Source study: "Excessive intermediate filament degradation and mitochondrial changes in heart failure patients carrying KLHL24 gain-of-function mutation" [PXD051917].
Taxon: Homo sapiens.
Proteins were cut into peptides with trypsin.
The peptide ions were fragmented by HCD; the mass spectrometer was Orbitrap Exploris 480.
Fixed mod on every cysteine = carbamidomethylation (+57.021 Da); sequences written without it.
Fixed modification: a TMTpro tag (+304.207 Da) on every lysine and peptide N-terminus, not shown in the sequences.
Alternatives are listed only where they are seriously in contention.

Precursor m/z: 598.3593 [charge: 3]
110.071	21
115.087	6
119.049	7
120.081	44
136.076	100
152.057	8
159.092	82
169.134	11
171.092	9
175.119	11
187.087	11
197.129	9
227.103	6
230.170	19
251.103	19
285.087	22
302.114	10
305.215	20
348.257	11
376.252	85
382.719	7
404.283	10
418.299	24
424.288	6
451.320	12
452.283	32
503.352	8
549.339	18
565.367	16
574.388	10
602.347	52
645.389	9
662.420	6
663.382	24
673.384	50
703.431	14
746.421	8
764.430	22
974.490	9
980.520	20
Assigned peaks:
y1 +K	451.320
b1 +F	452.283
b2 +P	549.339
b3 +L	662.420
a1	424.288
immonium H	110.071
immonium F	120.081
whole tag	305.215
Sequence: FPLLVAHMEK
Match probability: 60%
Other possibilities: VRESRQAPNK - 20%; another sequence or form - 20%
Observed mass: 1792.056 Da